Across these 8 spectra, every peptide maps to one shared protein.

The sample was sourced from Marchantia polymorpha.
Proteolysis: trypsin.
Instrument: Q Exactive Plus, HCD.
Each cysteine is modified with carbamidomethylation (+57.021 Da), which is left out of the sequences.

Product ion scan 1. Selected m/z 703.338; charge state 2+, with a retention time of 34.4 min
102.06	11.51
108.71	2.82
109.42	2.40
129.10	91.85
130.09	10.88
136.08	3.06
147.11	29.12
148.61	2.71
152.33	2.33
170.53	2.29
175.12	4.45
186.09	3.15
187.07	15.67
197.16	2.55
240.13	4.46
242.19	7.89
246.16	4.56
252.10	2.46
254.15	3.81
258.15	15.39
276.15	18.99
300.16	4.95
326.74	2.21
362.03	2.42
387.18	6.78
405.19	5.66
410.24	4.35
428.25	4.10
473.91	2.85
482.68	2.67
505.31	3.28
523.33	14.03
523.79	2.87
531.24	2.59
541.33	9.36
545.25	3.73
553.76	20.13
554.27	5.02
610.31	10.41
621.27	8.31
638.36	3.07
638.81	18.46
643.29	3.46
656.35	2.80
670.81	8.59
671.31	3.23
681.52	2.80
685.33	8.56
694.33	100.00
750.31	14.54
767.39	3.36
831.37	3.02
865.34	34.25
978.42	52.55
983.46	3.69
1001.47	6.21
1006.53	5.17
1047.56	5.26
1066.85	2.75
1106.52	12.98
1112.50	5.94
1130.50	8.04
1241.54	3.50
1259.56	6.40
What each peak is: p-H2O++ (694.33) | y(1)-H2O (129.10) | y(8) (978.42) | y(7) (865.34) | y(1) (147.11) | y(9)++ (553.76) | y(2) (276.15) | y(11)++ (638.81) | b(2) (187.07) | y(2)-H2O (258.15) | y(6) (750.31) | b(5)-H2O (523.33) | y(9) (1106.52) | a(1) (102.06) | y(1)-NH3 (130.09) | y(10)++ (610.31) | b(5) (541.33) | y(5) (621.27) | b(10) (1130.50) | int LK (242.19) | y(3)-H2O (387.18) | b(11) (1259.56) | b(9) (1001.47) | b(10)-H2O (1112.50) | y(3) (405.19) | b(3) (300.16) | b(4)-H2O (410.24) | b(4) (428.25) | y(9)-NH3++ (545.25) | b(9)-H2O (983.46) | b(11)-H2O (1241.54) | b(7)-H2O (767.39) | b(6)-H2O (638.36) | b(6) (656.35)
ID: EGLKLDESEEEK
Match confidence: 0.99
Close rivals: n/a

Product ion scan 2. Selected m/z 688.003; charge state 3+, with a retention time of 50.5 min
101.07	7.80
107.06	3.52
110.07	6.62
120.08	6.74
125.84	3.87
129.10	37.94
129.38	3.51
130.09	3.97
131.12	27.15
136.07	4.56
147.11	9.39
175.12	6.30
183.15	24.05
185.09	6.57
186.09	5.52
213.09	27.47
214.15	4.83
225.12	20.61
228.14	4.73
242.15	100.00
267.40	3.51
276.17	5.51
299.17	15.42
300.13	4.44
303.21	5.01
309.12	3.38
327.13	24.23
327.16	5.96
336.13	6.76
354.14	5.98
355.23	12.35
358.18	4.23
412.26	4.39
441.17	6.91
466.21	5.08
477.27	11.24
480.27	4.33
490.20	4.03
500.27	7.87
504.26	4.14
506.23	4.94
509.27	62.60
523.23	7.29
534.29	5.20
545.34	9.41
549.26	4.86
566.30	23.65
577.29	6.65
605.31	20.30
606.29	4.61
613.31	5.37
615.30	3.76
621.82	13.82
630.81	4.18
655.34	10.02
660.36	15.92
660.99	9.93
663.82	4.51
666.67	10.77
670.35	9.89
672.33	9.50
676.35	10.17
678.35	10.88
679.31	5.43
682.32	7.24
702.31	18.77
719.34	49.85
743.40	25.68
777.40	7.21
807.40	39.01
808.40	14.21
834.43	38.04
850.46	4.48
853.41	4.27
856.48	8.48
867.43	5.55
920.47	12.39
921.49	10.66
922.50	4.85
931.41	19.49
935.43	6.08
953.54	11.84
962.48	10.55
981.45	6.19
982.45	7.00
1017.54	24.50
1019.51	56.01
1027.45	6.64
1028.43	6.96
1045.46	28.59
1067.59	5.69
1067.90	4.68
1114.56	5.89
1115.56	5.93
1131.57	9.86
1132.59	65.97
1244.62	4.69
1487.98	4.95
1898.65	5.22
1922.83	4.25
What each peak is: y(8)++ (509.27) | b(6) (719.34) | y(6) (807.40) | y(1)-H2O (129.10) | b(9) (1045.46) | y(6)-CH4SO (743.40) | y(8) (1017.54) | int NPD (327.13) | y(9)++ (566.30) | b(5) (605.31) | b(8) (931.41) | b(6)-NH3 (702.31) | y(5) (660.36) | y(7) (920.47) | y(8)-CH4SO (953.54) | y(8)-CH4SO++ (477.27) | p-CH4SO+++ (666.67) | b(6)-CH4SO (655.34) | y(9) (1131.57) | y(11)++ (672.33) | y(4) (545.34) | y(1) (147.11) | y(7)-CH4SO (856.48) | y(8)-H2O++ (500.27) | b(9)++ (523.23) | p-NH3+++ (682.32) | b(9)-NH3 (1028.43) | int NPDN (441.17) | b(9)-H2O (1027.45) | y(9)-NH3 13C (1115.56) | y(9)-NH3 (1114.56) | y(9)-CH4SO (1067.59) | b(8)++ (466.21) | y(2) (303.21) | b(4) (506.23) | y(11)-NH3++ (663.82) | int PIM(+15.99) (358.18) | y(1)-NH3 (130.09) | y(10)-NH3++ (615.30)
ID: KTM(+15.99)EVNPDNPIM(+15.99)DELRK
Match confidence: 0.99
Close rivals: n/a
Looks chimeric with: IQLGQGTATEVTR, 2+, precursor 687.37. Ions: y(1) (175.12) | b(2) (242.15) | y(2) (276.17) | b(3) (355.23) | b(4) (412.26) | y(7) (777.40) | y(8) (834.43) | y(9) (962.48) | y(10) (1019.51) | y(11) (1132.59)

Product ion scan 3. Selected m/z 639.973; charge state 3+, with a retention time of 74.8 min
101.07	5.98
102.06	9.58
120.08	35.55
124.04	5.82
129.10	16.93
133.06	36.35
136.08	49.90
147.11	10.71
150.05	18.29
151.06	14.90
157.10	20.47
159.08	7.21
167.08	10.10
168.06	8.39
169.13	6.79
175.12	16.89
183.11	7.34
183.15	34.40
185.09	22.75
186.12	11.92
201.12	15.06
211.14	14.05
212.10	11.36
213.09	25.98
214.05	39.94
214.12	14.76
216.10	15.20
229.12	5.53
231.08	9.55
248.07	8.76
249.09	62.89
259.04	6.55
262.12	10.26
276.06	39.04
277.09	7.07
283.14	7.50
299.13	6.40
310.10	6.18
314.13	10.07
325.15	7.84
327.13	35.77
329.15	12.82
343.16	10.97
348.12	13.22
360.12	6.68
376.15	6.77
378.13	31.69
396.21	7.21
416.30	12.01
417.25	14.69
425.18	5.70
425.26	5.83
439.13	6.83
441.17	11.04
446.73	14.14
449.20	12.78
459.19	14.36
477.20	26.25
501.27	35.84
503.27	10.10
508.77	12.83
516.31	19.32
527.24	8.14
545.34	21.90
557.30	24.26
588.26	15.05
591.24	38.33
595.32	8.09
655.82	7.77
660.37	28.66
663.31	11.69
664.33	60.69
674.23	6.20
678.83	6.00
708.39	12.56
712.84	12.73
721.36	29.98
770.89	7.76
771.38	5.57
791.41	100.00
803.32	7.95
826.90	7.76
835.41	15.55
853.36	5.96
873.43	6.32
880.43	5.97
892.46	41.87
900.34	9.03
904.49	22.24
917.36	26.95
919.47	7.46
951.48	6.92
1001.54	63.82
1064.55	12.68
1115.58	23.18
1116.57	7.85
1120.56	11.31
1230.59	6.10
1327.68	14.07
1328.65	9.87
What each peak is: y(6) (791.41) | y(8) (1001.54) | b(2) (249.09) | y(11)++ (664.33) | b(5) (591.24) | y(8)++ (501.27) | int NPD (327.13) | int PI-CO (183.15) | b(3) (378.13) | y(12)++ (721.36) | y(5) (660.37) | b(8) (917.36) | b(4) (477.20) | int PD (213.09) | y(9) (1115.58) | b(2)-CH4SO (185.09) | y(7) (904.49) | y(4) (545.34) | y(1)-H2O (129.10) | y(14)++ (835.41) | int EV-CO (201.12) | int VN (214.12) | b(4)-H2O (459.19) | int PI (211.14) | a(4) (449.20) | y(12)-NH3++ (712.84) | y(3) (416.30) | int VN-CO (186.12) | int NP (212.10) | int NPDN (441.17) | int EVN (343.16) | y(1) (147.11) | b(3)-CH4SO (314.13) | imm(E) (102.06) | b(2)-H2O (231.08) | b(8)-NH3 (900.34) | b(5)-CH4SO (527.24) | b(7) (803.32) | int EVN-H2O (325.15) | y(11)-NH3++ (655.82) | y(13)++ (770.89) | y(14)-NH3++ (826.90) | y(6)++ (396.21) | int M(+15.99)E (277.09) | int M(+15.99)EV (376.15) | b(3)-H2O (360.12) | b(8)-CH4SO (853.36) | int EV (229.12)
ID: TM(+15.99)EVNPDNPIMDELRK
Match confidence: 0.99
Close rivals: n/a
Looks chimeric with: DCYFNVDIPTHPAQNK, 3+, precursor 640.30. Ions: b(2) (276.06) | b(3) (439.13) | y(5) (557.30) | y(8) (892.46) | y(10) (1120.56)

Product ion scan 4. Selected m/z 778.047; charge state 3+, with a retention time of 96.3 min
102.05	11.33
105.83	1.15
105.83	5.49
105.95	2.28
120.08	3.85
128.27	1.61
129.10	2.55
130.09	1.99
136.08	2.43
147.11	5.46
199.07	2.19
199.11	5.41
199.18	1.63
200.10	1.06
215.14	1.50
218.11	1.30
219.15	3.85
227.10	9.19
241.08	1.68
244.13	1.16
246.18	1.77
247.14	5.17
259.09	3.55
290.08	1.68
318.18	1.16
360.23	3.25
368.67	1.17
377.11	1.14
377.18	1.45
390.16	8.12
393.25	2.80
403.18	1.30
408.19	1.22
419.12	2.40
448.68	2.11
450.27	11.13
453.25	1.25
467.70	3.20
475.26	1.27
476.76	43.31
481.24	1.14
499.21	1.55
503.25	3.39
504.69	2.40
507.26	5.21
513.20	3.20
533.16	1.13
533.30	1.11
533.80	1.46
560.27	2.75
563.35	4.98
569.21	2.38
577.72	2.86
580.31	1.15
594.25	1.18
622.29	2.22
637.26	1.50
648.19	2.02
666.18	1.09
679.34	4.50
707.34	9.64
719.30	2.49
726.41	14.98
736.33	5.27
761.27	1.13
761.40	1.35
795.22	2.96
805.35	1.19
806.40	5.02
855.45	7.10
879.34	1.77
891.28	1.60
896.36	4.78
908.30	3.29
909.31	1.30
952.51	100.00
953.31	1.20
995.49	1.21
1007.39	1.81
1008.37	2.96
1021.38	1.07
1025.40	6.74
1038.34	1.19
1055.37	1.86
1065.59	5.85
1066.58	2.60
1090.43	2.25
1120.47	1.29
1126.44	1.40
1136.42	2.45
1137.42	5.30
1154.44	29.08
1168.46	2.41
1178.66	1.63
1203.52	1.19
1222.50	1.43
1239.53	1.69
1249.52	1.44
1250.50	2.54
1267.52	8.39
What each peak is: y(8) (952.51) | y(8)++ (476.76) | b(9) (1154.44) | y(6) (726.41) | imm(E) (102.05) | y(4) (450.27) | int PEYLGF (707.34) | int PE (227.10) | b(10) (1267.52) | int PEY (390.16) | y(7) (855.45) | b(8) (1025.40) | y(9) (1065.59) | y(1) (147.11) | int PE-CO (199.11) | b(9)-NH3 (1137.42) | b(6) (736.33) | b(4) (507.26) | b(2) (247.14) | y(5) (563.35) | b(7) (896.36) | imm(F) (120.08) | a(2) (219.15) | int EE (259.09) | int IPEY (503.25) | b(3) (360.23) | b(8)-NH3 (1008.37) | y(3) (393.25) | y(1)-H2O (129.10) | b(10)-NH3 (1250.50) | b(6)-NH3 (719.30) | b(9)-H2O (1136.42) | imm(Y) (136.08) | int CEE (419.12) | b(5) (622.29) | y(1)-NH3 (130.09) | b(8)-H2O (1007.39) | b(7)-NH3 (879.34) | y(2) (246.18) | a(10) (1239.53) | int CE (290.08) | int EE-H2O (241.08) | y(10) (1178.66) | y(9)++ 13C (533.80) | b(10)-H2O (1249.52) | a(9) (1126.44) | int FIM(+15.99) (408.19) | int LGF (318.18) | int M(+15.99)DN (377.11) | int YLGF (481.24) | int NCEE (533.16) | y(9)++ (533.30)
ID: VFIM(+15.99)DNCEELIPEYLGFVK
Match confidence: 0.99
Close rivals: n/a

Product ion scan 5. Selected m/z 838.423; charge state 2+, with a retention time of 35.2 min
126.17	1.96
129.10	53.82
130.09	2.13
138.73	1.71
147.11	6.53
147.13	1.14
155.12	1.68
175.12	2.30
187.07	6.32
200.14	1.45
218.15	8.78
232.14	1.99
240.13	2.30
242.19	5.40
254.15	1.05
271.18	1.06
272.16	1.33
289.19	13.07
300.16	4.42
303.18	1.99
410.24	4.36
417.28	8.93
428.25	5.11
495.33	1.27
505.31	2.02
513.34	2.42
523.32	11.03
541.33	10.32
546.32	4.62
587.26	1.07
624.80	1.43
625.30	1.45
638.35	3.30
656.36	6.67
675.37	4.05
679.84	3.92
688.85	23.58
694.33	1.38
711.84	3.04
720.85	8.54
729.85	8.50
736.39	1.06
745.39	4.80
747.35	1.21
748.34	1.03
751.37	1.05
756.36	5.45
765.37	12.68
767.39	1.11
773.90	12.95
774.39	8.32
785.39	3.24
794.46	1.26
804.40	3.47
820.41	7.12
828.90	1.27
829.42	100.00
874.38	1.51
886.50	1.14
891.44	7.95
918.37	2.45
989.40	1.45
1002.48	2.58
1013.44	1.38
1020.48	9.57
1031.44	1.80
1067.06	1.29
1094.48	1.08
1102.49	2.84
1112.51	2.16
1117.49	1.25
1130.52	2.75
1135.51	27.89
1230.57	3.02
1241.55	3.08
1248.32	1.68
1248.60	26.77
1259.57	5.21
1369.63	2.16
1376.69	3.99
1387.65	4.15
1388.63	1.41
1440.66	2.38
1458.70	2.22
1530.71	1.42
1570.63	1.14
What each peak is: p-H2O++ (829.42) | y(1)-H2O (129.10) | y(10) (1135.51) | y(11) (1248.60) | y(12)++ (688.85) | y(3) (289.19) | y(14)++ (773.90) | b(14)++ (765.37) | b(5)-H2O (523.32) | b(5) (541.33) | y(9) (1020.48) | y(4) (417.28) | y(2) (218.15) | b(13)-H2O++ (720.85) | b(13)++ (729.85) | y(8) (891.44) | b(6) (656.36) | y(1) (147.11) | b(2) (187.07) | b(14)-H2O++ (756.36) | int LK (242.19) | b(11) (1259.57) | b(4) (428.25) | y(13)++ (745.39) | y(5) (546.32) | b(3) (300.16) | b(4)-H2O (410.24) | b(12) (1387.65) | y(6) (675.37) | y(12) (1376.69) | y(12)-H2O++ (679.84) | y(7) (804.40) | b(6)-H2O (638.35) | b(7) (785.39) | b(11)-H2O (1241.55) | y(11)-H2O (1230.57) | b(10) (1130.52) | y(9)-H2O (1002.48) | a(5) (513.34) | b(13)-H2O (1440.66) | b(13) (1458.70) | b(10)-H2O (1112.51) | b(12)-H2O (1369.63) | y(1)-NH3 (130.09) | y(2)-H2O (200.14) | y(11)++ 13C (625.30) | y(11)++ (624.80) | b(12)++ (694.33) | a(3) (272.16) | y(10)-H2O (1117.49) | b(7)-H2O (767.39) | y(3)-H2O (271.18) | y(13)-H2O++ (736.39)
ID: EGLKLDESEEEKAAK
Match confidence: 0.99
Close rivals: n/a

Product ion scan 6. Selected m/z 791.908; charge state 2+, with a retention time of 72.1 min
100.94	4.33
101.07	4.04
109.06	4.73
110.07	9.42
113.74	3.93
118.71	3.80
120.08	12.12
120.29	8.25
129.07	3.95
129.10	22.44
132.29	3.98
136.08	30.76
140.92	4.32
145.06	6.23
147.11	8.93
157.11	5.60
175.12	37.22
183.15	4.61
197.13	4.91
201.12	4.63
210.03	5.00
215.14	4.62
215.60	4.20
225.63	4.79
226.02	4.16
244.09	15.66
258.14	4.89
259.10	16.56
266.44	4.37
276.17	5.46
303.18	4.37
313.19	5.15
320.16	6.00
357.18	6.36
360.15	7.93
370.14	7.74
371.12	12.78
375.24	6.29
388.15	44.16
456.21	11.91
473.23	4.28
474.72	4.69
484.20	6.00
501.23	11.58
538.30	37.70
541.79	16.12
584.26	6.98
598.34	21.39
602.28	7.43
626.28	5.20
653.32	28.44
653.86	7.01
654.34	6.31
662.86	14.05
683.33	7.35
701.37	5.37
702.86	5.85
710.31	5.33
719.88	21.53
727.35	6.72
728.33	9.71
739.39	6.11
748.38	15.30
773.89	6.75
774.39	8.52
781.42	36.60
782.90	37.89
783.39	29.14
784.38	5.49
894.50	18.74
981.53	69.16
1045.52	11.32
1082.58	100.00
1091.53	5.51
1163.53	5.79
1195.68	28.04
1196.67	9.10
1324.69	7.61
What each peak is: y(9) (1082.58) | y(8) (981.53) | b(4) (388.15) | p-H2O++ (782.90) | y(4) (538.30) | y(1) (175.12) | y(6) (781.42) | imm(Y) (136.08) | p-NH3++ (783.39) | y(5) (653.32) | y(10) (1195.68) | y(12)++ (719.88) | y(10)++ (598.34) | y(7) (894.50) | b(3) (259.10) | y(9)++ (541.79) | int NE (244.09) | y(13)++ (748.38) | y(11)++ (662.86) | b(4)-NH3 (371.12) | b(5) (501.23) | b(10) (1045.52) | a(4) (360.15) | b(4)-H2O (370.14) | y(11) (1324.69) | b(6) (602.28) | y(11)-H2O++ (653.86) | b(6)-H2O (584.26) | int NEL (357.18) | y(11)-NH3++ (654.34) | y(3) (375.24) | b(2) (145.06) | y(13)-H2O++ (739.39) | b(5)-NH3 (484.20) | y(1)-H2O (157.11) | b(8)-H2O (784.38) | y(2) (276.17) | int LT-H2O (197.13) | int SL (201.12) | int LT (215.14) | a(5) (473.23)
ID: SGNELTSLKDYVTR
Match confidence: 0.99
Close rivals: n/a

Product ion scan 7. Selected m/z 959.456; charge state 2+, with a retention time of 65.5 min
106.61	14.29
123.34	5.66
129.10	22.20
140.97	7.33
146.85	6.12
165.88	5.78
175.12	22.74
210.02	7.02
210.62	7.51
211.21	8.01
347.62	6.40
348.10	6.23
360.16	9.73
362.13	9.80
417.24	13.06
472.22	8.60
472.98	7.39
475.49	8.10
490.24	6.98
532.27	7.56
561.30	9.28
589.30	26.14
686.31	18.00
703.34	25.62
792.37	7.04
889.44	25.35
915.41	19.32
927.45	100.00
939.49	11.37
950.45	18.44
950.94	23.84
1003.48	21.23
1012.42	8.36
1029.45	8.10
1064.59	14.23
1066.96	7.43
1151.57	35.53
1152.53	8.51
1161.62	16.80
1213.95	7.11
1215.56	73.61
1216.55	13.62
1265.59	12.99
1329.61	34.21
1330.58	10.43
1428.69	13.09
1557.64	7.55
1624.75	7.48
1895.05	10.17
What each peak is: p-CH4SO++ (927.45) | y(10) (1215.56) | y(10)-CH4SO (1151.57) | y(11) (1329.61) | b(5) (589.30) | b(6) (703.34) | y(7) (889.44) | p-NH3++ (950.94) | y(1) (175.12) | y(8) (1003.48) | b(8) (915.41) | p-H2O++ (950.45) | b(6)-NH3 (686.31) | y(12) (1428.69) | y(3) (417.24) | y(8)-CH4SO (939.49) | int TME (362.13) | a(5) (561.30) | b(4)-H2O (472.22) | b(9)-NH3 (1012.42) | b(9) (1029.45) | y(4) (532.27) | y(14)-CH4SO (1624.75) | b(4) (490.24)
ID: KTMEVNPDNPIM(+15.99)DELR
Match confidence: 0.99
Close rivals: n/a

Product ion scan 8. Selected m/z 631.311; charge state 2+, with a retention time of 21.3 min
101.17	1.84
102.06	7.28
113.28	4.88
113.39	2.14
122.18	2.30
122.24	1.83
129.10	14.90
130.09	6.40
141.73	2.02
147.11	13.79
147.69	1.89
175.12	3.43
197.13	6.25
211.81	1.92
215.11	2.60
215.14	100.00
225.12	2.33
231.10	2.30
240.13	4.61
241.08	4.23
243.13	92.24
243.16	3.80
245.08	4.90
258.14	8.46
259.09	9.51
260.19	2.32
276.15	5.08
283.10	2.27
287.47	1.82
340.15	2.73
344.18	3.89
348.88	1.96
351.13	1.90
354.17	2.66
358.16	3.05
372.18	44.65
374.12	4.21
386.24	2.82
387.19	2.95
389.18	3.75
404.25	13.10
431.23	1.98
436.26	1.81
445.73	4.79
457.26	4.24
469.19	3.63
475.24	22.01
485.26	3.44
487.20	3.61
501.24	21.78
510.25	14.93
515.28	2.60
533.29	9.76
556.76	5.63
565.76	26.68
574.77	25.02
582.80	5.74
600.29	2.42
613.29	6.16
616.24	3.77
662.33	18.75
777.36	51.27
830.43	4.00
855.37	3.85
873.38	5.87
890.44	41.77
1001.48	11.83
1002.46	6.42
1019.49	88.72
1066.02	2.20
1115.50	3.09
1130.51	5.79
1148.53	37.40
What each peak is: a(2) (215.14) | b(2) (243.13) | y(8) (1019.49) | y(6) (777.36) | b(3) (372.18) | y(7) (890.44) | y(9) (1148.53) | y(9)-H2O++ (565.76) | y(9)++ (574.77) | y(8)-H2O++ (501.24) | y(5) (662.33) | y(8)++ (510.25) | y(1)-H2O (129.10) | y(1) (147.11) | y(3) (404.25) | y(8)-H2O (1001.48) | y(4) (533.29) | int EE (259.09) | y(2)-H2O (258.14) | imm(E) (102.06) | y(8)-NH3 (1002.46) | y(1)-NH3 (130.09) | y(9)-H2O (1130.51) | y(2) (276.15) | int DE (245.08) | y(7)++ (445.73) | a(4) (457.26) | int EE-H2O (241.08) | int DEE (374.12) | a(3) (344.18) | y(6)++ (389.18) | int EEID (487.20) | b(4) (485.26) | b(9) (1115.50) | int EID (358.16) | int EEK (387.19) | y(3)-H2O (386.24) | int EID-H2O (340.15) | b(3)-H2O (354.17) | y(4)-H2O (515.28) | b(5) (600.29) | b(2)-H2O (225.12) | int EE-CO (231.10)
ID: IEEIDEEKEK
Match confidence: 0.99
Close rivals: n/a

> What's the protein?
Histidine kinase/HSP90-like ATPase domain-containing protein (AXG93_4689s1050, A0A176WK91).

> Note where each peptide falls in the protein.
IEEIDEEKEK (239-248), VFIMDNCEELIPEYLGFVK (343-361), SGNELTSLKDYVTR (445-458), EGLKLDESEEEK (522-533), EGLKLDESEEEKAAK (522-536), KTMEVNPDNPIMDELR (607-622), KTMEVNPDNPIMDELRK (607-623), TMEVNPDNPIMDELRK (608-623).

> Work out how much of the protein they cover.
The coverage comes to 75 of 703 residues, or 11%.